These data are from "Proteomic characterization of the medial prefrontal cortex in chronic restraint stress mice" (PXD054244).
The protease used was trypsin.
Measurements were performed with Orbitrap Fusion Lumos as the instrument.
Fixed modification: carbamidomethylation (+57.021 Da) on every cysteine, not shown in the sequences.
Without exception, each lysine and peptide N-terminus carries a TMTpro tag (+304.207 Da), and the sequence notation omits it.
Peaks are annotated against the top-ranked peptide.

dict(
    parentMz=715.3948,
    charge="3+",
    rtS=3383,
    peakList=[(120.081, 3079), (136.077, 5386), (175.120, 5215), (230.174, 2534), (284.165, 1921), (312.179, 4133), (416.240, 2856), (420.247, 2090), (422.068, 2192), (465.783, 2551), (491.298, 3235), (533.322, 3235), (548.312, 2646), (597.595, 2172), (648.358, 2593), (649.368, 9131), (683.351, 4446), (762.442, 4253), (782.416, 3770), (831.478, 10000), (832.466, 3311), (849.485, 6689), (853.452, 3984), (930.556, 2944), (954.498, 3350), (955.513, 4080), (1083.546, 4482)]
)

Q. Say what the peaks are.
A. y1 +R = 175.120; y2 +H = 312.179; y5 +LEE = 683.351; y6 +V = 782.416; y7 +A = 853.452; y8 +T = 954.498; y9 +E = 1083.546; y11^2+ +VL = 648.358; b1 +W = 491.298; b2 +G = 548.312; b3 +T = 649.368; b4 +L = 762.442; b5 +S = 849.485; b5-18 = 831.478

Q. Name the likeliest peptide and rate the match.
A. WGTLSVLETAVLEEHR, very high

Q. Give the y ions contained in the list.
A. y1, y2, y5, y6, y7, y8, y9 and y11.